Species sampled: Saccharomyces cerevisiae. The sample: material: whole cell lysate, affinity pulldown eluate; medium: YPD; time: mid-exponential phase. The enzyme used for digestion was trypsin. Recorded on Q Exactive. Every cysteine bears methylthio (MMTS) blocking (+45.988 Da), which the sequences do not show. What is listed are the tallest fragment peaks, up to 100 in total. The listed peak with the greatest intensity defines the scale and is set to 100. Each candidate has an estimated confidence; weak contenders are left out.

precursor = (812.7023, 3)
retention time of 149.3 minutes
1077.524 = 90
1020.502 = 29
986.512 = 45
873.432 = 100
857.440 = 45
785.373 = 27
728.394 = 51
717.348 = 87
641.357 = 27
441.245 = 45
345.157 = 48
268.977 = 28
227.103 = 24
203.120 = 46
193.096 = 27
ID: MVNPETLENDSEGYESSIFFK (fairly confident, 90%)
Elemental formula: C107H158N24O39S | Calculated mass: 2435.0839 Da | Precursor error: +0.5 ppm | Share of listed intensity explained: 60% | Bond coverage: 8 of 20 | Species: Saccharomyces cerevisiae | Measured neutral mass: 2435.085 Da | Order not shown by the fragments: M1-N3, P4-L7, E8-E12, S17-I18, F19-K21
Fragment annotation:
441.245 → y3+
641.357 → y5+
728.394 → y6+
857.440 → y7+
1020.502 → y8+
1077.524 → y9+
345.157 → b3+
785.373 → b7+
203.120 → a2+
227.103 → PE internal